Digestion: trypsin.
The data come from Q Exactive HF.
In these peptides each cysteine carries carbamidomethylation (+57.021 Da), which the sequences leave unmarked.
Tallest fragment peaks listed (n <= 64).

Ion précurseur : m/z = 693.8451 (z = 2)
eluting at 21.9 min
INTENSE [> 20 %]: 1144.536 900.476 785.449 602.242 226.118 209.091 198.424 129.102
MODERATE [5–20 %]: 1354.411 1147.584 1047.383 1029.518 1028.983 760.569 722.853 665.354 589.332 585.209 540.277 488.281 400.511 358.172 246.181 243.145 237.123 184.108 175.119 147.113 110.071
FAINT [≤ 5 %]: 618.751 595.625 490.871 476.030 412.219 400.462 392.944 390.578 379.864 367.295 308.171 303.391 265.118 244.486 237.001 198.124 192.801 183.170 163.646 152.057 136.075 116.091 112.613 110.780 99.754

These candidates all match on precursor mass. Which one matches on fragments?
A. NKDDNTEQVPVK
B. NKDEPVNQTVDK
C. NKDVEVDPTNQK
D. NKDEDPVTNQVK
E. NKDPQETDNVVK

(D)

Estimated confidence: 99%
Fragment ions:
| m/z | ion |
|---|---|
| 129.102 | y1-H2O |
| 147.113 | y1 |
| 226.118 | b2-NH3 |
| 243.145 | b2 |
| 246.181 | y2 |
| 358.172 | b3 |
| 412.219 | int(PVTN) |
| 488.281 | y4 |
| 540.277 | int(PVTNQ) |
| 585.209 | b5-NH3 |
| 589.332 | y5 |
| 602.242 | b5 |
| 785.449 | y7 |
| 900.476 | y8 |
| 1029.518 | y9 |
| 1144.536 | y10 |